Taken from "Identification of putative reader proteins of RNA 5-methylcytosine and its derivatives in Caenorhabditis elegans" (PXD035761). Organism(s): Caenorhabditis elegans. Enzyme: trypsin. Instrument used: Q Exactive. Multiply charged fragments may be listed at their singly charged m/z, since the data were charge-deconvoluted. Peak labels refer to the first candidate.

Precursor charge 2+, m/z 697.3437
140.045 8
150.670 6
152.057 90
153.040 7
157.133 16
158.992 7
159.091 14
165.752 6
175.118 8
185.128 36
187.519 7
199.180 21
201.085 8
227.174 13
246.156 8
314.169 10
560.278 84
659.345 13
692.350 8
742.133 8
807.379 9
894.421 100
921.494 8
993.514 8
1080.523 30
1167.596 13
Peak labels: y1 (175.118); y6 (692.350); y7 (807.379); y8 (894.421); y10 (1080.523); b2 (185.128); b3 (314.169); a2 (157.133)
Match: IAESVSDIESTSR
Probability: 99%
Next best: none close
Modified residues: none | Formula: C56H96N16O25 | Precursor mass error: -0.3 ppm | Explained intensity: 40% | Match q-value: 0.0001 | From protein: TruB_N domain-containing protein (CELE_Y43B11AR.3, Q9N3X3) | Residues: 35-47 | Neutral mass: 1392.673 Da | Residues the ladder does not order: I1-A2, S4-V5, I8-S12